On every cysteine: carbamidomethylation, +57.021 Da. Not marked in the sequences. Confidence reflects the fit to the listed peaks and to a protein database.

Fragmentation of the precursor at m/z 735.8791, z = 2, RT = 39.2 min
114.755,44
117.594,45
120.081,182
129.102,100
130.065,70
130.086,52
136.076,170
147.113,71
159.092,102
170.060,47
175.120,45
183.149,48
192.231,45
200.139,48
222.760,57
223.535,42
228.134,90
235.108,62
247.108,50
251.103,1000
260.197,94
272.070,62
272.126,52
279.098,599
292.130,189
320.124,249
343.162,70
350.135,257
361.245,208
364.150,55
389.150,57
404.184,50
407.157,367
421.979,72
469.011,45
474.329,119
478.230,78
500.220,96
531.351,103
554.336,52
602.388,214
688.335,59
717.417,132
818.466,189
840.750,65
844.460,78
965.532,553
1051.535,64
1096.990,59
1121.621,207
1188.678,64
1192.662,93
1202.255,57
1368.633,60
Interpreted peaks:
y1 +K	147.113
y2 +L	260.197
y3 +T	361.245
y4 +L	474.329
y5 +G	531.351
y6 +A	602.388
y7 +D	717.417
y8 +T	818.466
y9 +F	965.532
y11 +GV	1121.621
y12 +A	1192.662
b2 +N(deam)Y	279.098
b3 +A	350.135
b4 +G	407.157
y1-H2O	129.102
y1-NH3	130.086
b4-H2O	389.150
a2	251.103
int(AGV)	228.134
int(YA)	235.108
int(YAG)	292.130
int(FTD)	364.150
imm. F	120.081
imm. Y	136.076
Proposed peptide: N(deam)YAGVFTDAGLTLK [98%]
Formula: C67H103N15O22
Precursor mass error: +2.3 ppm
Backbone bonds with an ion: 12 of 13
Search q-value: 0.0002
Source protein: Complement C3 (C3, Q2UVX4)
Taxon: Bos taurus
Neutral mass: 1469.744 Da
Order taken from the database: N1-Y2

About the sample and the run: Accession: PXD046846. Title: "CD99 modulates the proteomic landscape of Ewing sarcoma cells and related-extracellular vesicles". The sample was prepared from Homo sapiens. Sample conditions: strain: TC-71; material: extracellular vesicles from cell culture medium; health: Ewing sarcoma; medium: IMDM with 10% vesicle-depleted fetal bovine serum; time: 24 h conditioning; extract: RIPA lysate, tryptic digest. The digestion used trypsin. Recorded on Q Exactive.